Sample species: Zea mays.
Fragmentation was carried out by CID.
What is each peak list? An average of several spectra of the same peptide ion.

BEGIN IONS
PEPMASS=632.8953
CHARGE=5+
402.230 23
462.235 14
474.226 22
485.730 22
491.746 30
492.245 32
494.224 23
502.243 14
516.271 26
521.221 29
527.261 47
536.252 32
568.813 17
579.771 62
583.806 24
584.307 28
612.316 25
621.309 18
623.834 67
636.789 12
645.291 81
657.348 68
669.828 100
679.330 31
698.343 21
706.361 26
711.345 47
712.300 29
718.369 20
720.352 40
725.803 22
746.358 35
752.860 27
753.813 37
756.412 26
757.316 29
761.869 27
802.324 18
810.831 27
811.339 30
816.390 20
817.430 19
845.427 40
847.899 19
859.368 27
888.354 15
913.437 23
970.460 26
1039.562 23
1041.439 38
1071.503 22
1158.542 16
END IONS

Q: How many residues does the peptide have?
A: A total of 30 residues.

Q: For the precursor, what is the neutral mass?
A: Result 3159.440 Da; calc: (m/z − 1.00728) × 5.

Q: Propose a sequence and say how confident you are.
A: PGLHGFHVHALGDTTNGC(+57.02)MSTGPHYNPASK, probability 0.99

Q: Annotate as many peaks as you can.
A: 669.828 (b13++), 645.291 (y12++), 579.771 (y11++), 711.345 (b14-H2O++), 527.261 (b10++), 720.352 (b14++), 845.427 (b8+), 753.813 (y14++), 746.358 (b7+), 536.252 (y10++), 492.245 (b9++ M+1), 679.330 (y6+), 811.339 (y15++ M+1), 491.746 (b9++), 584.307 (b11++ M+1), 761.869 (b15-H2O++), 810.831 (y15++), 970.460 (y9+), 516.271 (y5+), 612.316 (b12++), 583.806 (b11++), 913.437 (y8+), 402.230 (y4+), 485.730 (y9++), 1071.503 (y10+), 816.390 (y7+), 718.369 (a7+), 817.430 (a8+), 847.899 (b17-NH3++), 802.324 (y15-NH3++), 1158.542 (y11+), 462.235 (b5+)

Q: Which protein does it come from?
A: Superoxide dismutase [Cu-Zn] 4A (SODCC.3, P23345), residues 39 to 68; it is shared, with other genes numbering 1.

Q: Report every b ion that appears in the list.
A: b5, b7, b8, b9, b10, b11, b12, b13 and b14.